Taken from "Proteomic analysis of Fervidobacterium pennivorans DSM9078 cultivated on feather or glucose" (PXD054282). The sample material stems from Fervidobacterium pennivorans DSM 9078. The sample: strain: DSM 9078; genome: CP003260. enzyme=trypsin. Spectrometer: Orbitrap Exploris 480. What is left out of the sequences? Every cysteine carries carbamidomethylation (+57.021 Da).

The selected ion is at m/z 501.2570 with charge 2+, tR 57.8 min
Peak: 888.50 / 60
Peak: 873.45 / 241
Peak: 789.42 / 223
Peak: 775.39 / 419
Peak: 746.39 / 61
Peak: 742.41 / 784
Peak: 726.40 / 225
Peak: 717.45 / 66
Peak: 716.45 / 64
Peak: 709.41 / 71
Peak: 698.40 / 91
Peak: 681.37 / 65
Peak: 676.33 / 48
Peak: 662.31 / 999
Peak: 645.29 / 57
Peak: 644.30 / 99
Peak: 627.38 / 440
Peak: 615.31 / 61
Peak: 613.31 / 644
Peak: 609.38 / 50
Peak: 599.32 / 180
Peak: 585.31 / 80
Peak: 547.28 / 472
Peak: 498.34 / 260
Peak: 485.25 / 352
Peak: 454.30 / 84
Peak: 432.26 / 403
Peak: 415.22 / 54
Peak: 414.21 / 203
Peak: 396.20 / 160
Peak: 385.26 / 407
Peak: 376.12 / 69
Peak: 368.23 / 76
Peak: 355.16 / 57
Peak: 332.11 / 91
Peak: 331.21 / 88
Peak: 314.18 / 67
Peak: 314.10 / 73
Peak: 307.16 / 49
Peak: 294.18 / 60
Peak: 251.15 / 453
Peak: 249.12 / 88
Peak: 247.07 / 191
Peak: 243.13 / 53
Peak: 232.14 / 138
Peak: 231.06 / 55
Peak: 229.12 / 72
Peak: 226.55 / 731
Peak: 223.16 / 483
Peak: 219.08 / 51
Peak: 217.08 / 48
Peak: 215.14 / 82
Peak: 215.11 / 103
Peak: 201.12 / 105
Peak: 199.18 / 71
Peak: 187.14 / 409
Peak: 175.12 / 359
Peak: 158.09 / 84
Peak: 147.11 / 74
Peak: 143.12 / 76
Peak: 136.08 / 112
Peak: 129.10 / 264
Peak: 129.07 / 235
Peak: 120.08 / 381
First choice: GAMDELPIR
Certainty: 99%
Theoretical neutral mass: 1000.5012 Da
Mass error: -1.7 ppm
Bonds covered: 6 of 8
Species: Fervidobacterium pennivorans
What each peak is: 129.07 [b2]; 158.09 [y1-NH3]; 175.12 [y1]; 368.23 [y3-NH3]; 376.12 [int MDE]; 385.26 [y3]; 498.34 [y4]; 627.38 [y5]; 742.41 [y6]; 873.45 [y7]
Further peaks fit a co-eluting peptide: HIYAQIIDDTVGR (3+), giving 232.14 [y2]; 251.15 [b2]; 331.21 [y3]; 414.21 [b3]; 432.26 [y4]; 485.25 [b4]; 547.28 [y5]; 613.31 [b5]; 662.31 [y6]; 726.40 [b6]; 775.39 [y7]